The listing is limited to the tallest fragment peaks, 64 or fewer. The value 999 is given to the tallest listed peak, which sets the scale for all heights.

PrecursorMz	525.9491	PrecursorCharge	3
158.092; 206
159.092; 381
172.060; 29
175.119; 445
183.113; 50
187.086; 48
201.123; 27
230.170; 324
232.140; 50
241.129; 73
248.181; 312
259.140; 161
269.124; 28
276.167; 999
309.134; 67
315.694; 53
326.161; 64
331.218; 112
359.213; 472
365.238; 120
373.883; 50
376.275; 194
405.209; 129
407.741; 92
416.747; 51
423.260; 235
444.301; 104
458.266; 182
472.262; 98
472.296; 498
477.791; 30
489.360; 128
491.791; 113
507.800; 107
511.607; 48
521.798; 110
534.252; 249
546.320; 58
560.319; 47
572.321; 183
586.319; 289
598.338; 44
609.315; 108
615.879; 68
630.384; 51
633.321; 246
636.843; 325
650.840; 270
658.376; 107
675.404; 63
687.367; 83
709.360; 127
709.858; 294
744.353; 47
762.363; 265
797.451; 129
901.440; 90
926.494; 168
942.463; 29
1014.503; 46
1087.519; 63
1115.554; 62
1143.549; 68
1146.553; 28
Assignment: [+229.1629]-ELWREVEETR
P(correct): 0.99
PTMs: a TMT 6/10/11-plex tag on the N-terminus
Calculated mass: 1574.8256 Da
Precursor error: -0.1 ppm
Share of listed intensity explained: 63%
Cleavages seen: 9 of 9
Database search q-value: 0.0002
Species: Homo sapiens
Measured neutral mass: 1574.825 Da
Residues whose order the peaks leave open: none
Marked peaks: y1 at 175.119, y2 at 276.167, y3 at 405.209, y4 at 534.252, y5 at 633.321, y6 at 762.363, y9++ at 609.315, b1 at 359.213, b2 at 472.296, b3 at 658.376, b4++ at 407.741, b5++ at 472.262, b6++ at 521.798, b7++ at 586.319, b8++ at 650.840, y1-NH3 at 158.092, y2-NH3 at 259.140, y6-H2O at 744.353, y7-NH3 at 901.440, y8-NH3 at 1087.519, b4-NH3 at 797.451, b5-NH3 at 926.494, a1 at 331.218, a2 at 444.301, a3 at 630.384, immonium W at 159.092, intact tag at 230.170

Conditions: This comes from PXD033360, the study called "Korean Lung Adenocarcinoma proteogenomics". The biological source of the sample is Homo sapiens. Sample details: material: lung tissue; clinical group: never-smoker lung adenocarcinoma without EGFR or ALK alteration; extract: tryptic peptides, high-pH reversed-phase fraction, global proteome; fraction: 3. The peptides come from proteins digested with trypsin. Recorded with HCD fragmentation (instrument: Q Exactive).